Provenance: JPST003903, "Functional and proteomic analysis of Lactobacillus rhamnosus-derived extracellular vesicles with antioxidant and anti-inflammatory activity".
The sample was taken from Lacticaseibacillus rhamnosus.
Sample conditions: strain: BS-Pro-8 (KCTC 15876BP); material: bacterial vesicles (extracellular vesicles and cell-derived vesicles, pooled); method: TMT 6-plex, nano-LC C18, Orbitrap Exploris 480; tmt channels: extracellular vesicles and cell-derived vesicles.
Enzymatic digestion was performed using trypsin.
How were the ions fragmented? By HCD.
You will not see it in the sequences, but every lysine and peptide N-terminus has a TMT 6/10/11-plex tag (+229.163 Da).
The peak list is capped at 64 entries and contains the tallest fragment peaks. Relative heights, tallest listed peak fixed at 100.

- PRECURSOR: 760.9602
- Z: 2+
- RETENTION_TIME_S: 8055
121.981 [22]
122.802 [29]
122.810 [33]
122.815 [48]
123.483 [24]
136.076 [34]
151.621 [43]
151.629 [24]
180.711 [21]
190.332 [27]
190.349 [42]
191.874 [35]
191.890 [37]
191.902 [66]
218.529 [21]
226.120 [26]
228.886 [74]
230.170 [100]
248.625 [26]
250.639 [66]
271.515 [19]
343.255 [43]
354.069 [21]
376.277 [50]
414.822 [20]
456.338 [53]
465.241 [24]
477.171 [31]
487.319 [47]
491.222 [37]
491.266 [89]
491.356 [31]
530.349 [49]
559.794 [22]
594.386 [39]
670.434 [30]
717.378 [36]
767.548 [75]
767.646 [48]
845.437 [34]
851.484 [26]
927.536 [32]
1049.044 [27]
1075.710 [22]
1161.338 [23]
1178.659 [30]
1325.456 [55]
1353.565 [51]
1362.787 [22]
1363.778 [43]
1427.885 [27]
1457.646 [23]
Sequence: ILVDAADFAK
Reliability: confident
Modified residues: only the fixed ones; Molecular formula: C65[13C]8H119N13[15N]2O19; Theoretical neutral mass: 1519.9016 Da; Explained intensity: 20%; Precursor neutral mass: 1519.906 Da; Residues whose order the peaks leave open: V3-D4, A5-D7, F8-A9
Peaks accounted for: 376.277 [y1+], 594.386 [y3+], 851.484 [y6+], 1178.659 [y9+], 343.255 [b1+], 456.338 [b2+], 670.434 [b4+], 927.536 [b7+], 230.170 [whole tag]